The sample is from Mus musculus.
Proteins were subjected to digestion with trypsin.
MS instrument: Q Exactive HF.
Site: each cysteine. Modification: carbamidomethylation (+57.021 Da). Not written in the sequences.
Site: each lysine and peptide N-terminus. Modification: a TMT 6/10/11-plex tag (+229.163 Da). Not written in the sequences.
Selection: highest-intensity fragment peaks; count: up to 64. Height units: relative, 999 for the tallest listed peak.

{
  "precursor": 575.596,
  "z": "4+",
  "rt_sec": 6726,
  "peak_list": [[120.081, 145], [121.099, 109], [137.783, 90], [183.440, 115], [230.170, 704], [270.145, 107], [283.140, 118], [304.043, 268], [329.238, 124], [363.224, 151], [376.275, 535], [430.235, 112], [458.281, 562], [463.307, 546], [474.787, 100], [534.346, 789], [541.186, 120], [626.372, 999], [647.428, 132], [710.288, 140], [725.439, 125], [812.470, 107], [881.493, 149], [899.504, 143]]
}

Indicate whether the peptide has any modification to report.
No reportable modification.

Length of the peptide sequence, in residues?
18 residues.

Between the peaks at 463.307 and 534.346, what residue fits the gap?
Measured gap 71.039 versus residue mass 71.037: a match to alanine (A).

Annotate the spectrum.
b4 626.372
y3 534.346
intact tag 230.170
b2 458.281
y2 463.307
y1 376.275
b7-H2O 881.493
b7 899.504
y4 647.428
b5 725.439
b1 329.238
b6 812.470

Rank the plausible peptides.
VEPAVSSIVNSIQVLASK [secure, 99%]

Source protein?
Ribosome-binding protein 1 (Rrbp1, Q99PL5), residues 149 to 166.

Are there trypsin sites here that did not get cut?
Zero missed sites.

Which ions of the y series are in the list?
y1, y2, y3 and y4.